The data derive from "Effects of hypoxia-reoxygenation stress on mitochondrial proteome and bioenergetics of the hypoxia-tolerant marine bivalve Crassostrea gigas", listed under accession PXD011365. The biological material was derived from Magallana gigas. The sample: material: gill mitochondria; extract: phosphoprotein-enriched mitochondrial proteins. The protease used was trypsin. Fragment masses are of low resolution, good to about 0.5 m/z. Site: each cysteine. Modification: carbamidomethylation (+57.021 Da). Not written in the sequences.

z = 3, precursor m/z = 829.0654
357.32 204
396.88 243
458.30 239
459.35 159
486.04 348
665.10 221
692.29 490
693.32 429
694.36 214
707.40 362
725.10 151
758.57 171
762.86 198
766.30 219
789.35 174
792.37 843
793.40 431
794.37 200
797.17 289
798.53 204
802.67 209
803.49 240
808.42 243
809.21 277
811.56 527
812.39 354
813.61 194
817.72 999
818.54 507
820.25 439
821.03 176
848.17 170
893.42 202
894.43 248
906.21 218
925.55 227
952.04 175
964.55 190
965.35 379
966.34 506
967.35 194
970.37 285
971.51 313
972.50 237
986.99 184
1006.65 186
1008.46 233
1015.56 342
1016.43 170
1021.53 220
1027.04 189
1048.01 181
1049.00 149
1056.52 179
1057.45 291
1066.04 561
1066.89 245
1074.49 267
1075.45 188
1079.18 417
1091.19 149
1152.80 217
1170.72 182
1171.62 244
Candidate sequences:
1. EAEALANSENQPFNPPTDSNLVK - toss-up
Peak labels:
y9++ 486.04
y12++ 665.10
b13-H2O++ 692.29
b14++ 758.57
y16++ 894.43
b17++ 906.21
y9 970.37